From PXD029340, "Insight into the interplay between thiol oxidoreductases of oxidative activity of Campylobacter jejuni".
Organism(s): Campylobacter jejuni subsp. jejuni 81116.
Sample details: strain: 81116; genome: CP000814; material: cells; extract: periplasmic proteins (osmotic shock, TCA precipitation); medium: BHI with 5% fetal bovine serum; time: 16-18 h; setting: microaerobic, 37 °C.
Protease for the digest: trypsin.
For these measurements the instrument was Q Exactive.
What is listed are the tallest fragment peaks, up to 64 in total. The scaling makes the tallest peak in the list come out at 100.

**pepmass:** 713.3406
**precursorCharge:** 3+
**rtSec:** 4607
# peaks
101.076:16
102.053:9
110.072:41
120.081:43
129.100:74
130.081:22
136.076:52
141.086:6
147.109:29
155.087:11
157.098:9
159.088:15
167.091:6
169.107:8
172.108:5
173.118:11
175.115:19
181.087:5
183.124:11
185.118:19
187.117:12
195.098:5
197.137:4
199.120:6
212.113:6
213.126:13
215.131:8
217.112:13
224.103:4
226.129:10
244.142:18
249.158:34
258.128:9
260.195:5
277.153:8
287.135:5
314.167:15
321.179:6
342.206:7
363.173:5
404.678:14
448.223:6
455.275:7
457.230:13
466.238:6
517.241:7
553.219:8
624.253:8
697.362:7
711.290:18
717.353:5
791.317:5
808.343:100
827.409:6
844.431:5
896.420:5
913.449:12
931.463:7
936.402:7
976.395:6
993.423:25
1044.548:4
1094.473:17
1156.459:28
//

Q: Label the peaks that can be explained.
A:
mz,ion
553.219,y5
624.253,y6
711.290,y7
808.343,y8
404.678,y8(2+)
936.402,y9
993.423,y10
1094.473,y11
213.126,b4(2+)
697.362,b8
844.431,b9
931.463,b10
466.238,b10(2+)
1044.548,b11
896.420,b19(2+)
791.317,y8-NH3
976.395,y10-NH3
827.409,b9-NH3
913.449,b10-H2O
457.230,b10-H2O(2+)
172.108,a2
287.135,int. TGQ
517.241,int. PGSGAF
120.081,Imm-F

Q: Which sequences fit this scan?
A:
1. QAKPGSGAFSLTGQPSAC[Methylthio]GTAR	99%

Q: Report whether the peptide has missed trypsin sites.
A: Count: 0.